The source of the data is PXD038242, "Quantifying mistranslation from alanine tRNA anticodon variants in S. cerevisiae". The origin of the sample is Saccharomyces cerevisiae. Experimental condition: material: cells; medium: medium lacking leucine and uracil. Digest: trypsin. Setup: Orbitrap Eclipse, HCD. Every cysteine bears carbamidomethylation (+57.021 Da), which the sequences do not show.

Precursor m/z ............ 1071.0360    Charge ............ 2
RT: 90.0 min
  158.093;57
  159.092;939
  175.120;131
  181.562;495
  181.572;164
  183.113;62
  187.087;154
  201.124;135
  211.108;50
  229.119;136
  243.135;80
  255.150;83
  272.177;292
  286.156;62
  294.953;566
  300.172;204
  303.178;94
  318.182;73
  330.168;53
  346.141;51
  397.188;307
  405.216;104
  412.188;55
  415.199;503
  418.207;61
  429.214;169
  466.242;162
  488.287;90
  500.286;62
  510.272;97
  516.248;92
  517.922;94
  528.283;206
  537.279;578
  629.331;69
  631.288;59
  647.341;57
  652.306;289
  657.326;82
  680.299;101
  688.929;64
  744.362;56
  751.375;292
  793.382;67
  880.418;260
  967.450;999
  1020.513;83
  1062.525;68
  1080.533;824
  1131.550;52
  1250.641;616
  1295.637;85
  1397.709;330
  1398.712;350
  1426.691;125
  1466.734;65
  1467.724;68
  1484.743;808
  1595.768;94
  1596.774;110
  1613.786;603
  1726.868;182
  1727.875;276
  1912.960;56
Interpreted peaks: 158.09: y1-NH3 | 159.09: immonium W | 175.12: y1 | 201.12: a2 | 211.11: b2-H2O | 229.12: b2 | 243.14: int. LE | 272.18: int. WL-CO | 286.16: int. VW | 300.17: int. WL | 318.18: int. FK[Acetyl] | 330.17: int. LES | 397.19: b3-H2O | 405.22: int. SFK[Acetyl] | 415.20: b3 | 429.21: int. WLE | 466.24: y4 | 500.29: a4 | 510.27: b4-H2O | 516.25: int. WLES | 528.28: b4 | 537.28: y5 | 629.33: a5 | 652.31: y6 | 657.33: b5 | 744.36: b6 | 751.38: y7 | 880.42: y8 | 967.45: y9 | 1062.53: precursor-NH3(2+) | 1080.53: y10 | 1250.64: y11 | 1397.71: y12 | 1398.71: y12 iso1 | 1466.73: y13-H2O | 1467.72: y13-NH3 | 1484.74: y13 | 1595.77: y14-H2O | 1596.77: y14-H2O iso1 | 1613.79: y14 | 1726.87: y15 | 1727.88: y15 iso1 | 1912.96: y16
Candidates, best first: {"EVWLESFK[Acetyl]LSEVDASGFR": "confident, 99%"}
Modified residues: acetylation on K8; Chemical formula: C98H145N23O31; Calculated mass: 2140.0477 Da; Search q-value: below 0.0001; Source protein: ATP-dependent 6-phosphofructokinase subunit alpha (PFK1, P16861); Residues: 63-80; Measured neutral mass: 2140.057 Da